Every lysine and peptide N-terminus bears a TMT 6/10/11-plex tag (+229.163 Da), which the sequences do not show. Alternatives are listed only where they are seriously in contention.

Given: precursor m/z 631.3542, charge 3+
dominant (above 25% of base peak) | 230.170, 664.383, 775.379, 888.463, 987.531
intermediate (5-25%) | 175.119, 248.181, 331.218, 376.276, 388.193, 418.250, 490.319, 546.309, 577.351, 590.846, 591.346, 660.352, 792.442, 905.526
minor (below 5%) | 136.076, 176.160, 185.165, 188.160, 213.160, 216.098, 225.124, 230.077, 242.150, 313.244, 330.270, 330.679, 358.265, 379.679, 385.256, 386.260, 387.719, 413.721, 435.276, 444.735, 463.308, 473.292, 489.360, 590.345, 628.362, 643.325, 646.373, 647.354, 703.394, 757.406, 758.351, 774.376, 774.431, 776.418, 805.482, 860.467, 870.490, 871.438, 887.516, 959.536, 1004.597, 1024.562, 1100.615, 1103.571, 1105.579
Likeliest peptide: TSQNDLVLQSSNK (confidence 0.99)
Elemental formula: C74[13C]8H140N20[15N]2O28 | Cleavages seen: 12 of 12 | Protein match: Eukaryotic initiation factor 4B (eIF4B, Q7PLL3) | Protein positions: 437-449 | Species: Drosophila melanogaster | Measured neutral mass: 1891.041 Da | Residues whose order the peaks leave open: none
Assigned peaks: 185.165 -> int LV-CO, 213.160 -> int LV, 216.098 -> int SQ, 230.077 -> int ND, 230.170 -> intact tag, 242.150 -> int LQ, 331.218 -> b1, 358.265 -> y1-H2O, 376.276 -> y1, 387.719 -> y5-H2O^2+, 418.250 -> b2, 473.292 -> y2-NH3, 490.319 -> y2, 546.309 -> b3, 577.351 -> y3, 643.325 -> b4-NH3, 646.373 -> y4-H2O, 647.354 -> y4-NH3, 660.352 -> b4, 664.383 -> y4, 758.351 -> b5-NH3, 774.431 -> y5-H2O, 775.379 -> b5, 792.442 -> y5, 860.467 -> a6, 871.438 -> b6-NH3, 887.516 -> y6-H2O, 888.463 -> b6, 905.526 -> y6, 959.536 -> a7, 987.531 -> b7, 1004.597 -> y7, 1100.615 -> b8

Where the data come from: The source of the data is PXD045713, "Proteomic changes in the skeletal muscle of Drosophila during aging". Sample source (organism): Drosophila melanogaster. Sample details: run type: fraction series; strain: w1118; material: thorax (skeletal muscle), male; mixed conditions: age 1 week and 8 weeks; fraction: 15. The digest was prepared with trypsin. MS2 spectra: HCD, acquired on Orbitrap Fusion.